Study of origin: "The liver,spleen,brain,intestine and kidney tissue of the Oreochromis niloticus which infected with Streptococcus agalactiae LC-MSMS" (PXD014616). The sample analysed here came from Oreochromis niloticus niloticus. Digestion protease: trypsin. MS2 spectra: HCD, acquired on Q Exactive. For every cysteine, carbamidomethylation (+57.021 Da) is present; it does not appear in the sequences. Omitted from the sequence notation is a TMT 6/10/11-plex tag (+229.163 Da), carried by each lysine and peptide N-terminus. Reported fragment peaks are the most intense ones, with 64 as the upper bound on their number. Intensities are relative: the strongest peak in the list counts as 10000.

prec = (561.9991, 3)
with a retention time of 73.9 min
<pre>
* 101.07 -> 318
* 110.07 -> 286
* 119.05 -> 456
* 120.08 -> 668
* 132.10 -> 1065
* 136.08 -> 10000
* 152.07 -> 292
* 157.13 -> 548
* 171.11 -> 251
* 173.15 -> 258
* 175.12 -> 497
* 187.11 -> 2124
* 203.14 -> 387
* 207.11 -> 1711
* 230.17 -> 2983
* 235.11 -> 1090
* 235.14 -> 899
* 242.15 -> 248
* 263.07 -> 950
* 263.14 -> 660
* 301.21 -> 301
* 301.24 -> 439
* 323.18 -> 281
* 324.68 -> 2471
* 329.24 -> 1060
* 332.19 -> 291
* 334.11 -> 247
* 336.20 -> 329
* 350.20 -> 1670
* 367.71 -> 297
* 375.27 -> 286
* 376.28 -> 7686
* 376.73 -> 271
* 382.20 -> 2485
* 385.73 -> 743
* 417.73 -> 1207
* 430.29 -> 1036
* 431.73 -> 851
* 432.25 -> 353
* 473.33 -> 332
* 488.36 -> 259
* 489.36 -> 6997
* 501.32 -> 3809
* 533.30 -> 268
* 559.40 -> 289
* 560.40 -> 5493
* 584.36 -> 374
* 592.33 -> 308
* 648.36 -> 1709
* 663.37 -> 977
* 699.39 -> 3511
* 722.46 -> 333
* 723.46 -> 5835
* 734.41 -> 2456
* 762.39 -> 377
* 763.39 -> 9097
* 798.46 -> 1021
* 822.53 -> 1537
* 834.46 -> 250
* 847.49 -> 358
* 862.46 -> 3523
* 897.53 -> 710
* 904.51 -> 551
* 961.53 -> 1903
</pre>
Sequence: VTAM[Oxidation]DVVYALK [99%]
PTMs: oxidation on M4
Theoretical neutral mass: 1682.9683 Da
Error: +4.3 ppm
Matched intensity: 75%
Cleavages seen: 10 of 10
Precursor neutral mass: 1682.975 Da
Residues the ladder does not order: none
Peak labels: 136.08 immonium Y, 207.11 internal YA-CO, 230.17 cleaved tag, 235.11 internal YA, 235.14 internal VY-CO, 263.07 internal M[Oxidation]D, 263.14 internal VY, 301.24 a1, 329.24 b1, 334.11 internal AM[Oxidation]D, 376.28 y1, 430.29 b2, 473.33 a3, 489.36 y2, 501.32 b3, 560.40 y3, 584.36 b4-CH4SO, 592.33 y8++, 648.36 b4, 699.39 b5-CH4SO, 723.46 y4, 763.39 b5, 798.46 b6-CH4SO, 822.53 y5, 834.46 a6, 862.46 b6, 897.53 b7-CH4SO, 961.53 b7